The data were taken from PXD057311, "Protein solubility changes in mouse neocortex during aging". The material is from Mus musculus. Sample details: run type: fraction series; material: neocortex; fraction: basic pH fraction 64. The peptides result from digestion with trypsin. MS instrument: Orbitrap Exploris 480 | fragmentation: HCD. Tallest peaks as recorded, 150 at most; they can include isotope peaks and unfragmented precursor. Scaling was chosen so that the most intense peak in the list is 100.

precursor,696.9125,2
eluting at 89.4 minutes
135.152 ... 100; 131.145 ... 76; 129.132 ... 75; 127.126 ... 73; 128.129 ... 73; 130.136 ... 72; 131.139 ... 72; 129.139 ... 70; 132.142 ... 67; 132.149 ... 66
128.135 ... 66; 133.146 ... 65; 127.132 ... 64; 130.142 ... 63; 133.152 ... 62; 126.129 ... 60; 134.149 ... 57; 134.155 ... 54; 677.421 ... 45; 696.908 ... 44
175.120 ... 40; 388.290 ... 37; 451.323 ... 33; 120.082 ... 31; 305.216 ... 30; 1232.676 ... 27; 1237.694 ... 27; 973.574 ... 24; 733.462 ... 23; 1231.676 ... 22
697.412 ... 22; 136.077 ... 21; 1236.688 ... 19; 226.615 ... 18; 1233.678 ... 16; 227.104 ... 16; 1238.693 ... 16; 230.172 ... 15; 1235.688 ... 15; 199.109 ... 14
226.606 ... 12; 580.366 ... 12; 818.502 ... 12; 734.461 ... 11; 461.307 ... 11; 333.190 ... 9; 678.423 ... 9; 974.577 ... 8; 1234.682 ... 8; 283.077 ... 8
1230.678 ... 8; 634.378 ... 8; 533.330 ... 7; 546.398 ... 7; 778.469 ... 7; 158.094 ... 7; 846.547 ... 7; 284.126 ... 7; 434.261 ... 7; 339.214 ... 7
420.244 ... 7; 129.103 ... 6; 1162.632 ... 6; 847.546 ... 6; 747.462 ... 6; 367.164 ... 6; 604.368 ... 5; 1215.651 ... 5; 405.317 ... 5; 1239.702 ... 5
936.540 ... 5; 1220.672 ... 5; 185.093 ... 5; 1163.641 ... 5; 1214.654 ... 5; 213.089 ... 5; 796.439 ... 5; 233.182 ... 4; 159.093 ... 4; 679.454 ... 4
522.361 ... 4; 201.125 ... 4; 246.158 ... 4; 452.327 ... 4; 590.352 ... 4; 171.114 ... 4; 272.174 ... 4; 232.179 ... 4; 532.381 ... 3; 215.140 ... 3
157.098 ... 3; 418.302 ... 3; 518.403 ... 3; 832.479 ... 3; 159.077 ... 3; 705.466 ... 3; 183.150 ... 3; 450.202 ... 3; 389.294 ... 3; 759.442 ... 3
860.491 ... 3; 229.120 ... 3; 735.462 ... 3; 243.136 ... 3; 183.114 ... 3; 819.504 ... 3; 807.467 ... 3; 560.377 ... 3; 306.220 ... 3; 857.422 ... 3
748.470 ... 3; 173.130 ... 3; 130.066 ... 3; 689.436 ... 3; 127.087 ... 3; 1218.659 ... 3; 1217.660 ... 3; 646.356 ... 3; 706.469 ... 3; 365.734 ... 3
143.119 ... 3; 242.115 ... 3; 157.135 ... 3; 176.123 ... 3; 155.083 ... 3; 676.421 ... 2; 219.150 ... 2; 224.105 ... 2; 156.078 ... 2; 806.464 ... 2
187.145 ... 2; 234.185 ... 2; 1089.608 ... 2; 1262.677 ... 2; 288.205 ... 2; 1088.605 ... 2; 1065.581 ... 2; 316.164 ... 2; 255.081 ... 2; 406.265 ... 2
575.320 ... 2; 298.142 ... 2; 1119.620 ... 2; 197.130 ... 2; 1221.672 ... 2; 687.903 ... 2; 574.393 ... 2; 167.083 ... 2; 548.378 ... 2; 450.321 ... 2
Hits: {"[TMTpro]-DLTIAIESAR": "99%"}
PTMs: a TMTpro tag on the N-terminus | Calculated mass: 1391.7945 Da | Precursor mass error: +11.5 ppm | Backbone bonds with an ion: 8 of 9 | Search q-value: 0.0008 | Source protein: H(+)/Cl(-) exchange transporter 3 (Clcn3, P51791) | Protein's organism: Mus musculus | Precursor neutral mass: 1391.810 Da | Residues the ladder does not order: I6-E7
Identified fragments: [(126.129, "tag reporter"), (127.126, "tag reporter"), (127.132, "tag reporter"), (128.129, "tag reporter"), (128.135, "tag reporter"), (129.132, "tag reporter"), (129.139, "tag reporter"), (130.136, "tag reporter"), (130.142, "tag reporter"), (131.139, "tag reporter"), (131.145, "tag reporter"), (132.142, "tag reporter"), (132.149, "tag reporter"), (133.146, "tag reporter"), (133.152, "tag reporter"), (134.149, "tag reporter"), (134.155, "tag reporter"), (135.152, "tag reporter"), (158.094, "y1-NH3"), (175.120, "y1"), (176.123, "y1 13C"), (246.158, "y2"), (305.216, "tag ion"), (306.220, "tag ion 13C"), (316.164, "y3-NH3"), (333.190, "y3"), (420.244, "b1"), (533.330, "b2"), (575.320, "y5"), (634.378, "b3"), (646.356, "y6"), (687.903, "precursor-H2O²⁺"), (696.908, "precursor²⁺"), (697.412, "precursor²⁺ 13C"), (747.462, "b4"), (748.470, "b4 13C"), (759.442, "y7"), (818.502, "b5"), (819.504, "b5 13C"), (860.491, "y8"), (973.574, "y9"), (974.577, "y9 13C")]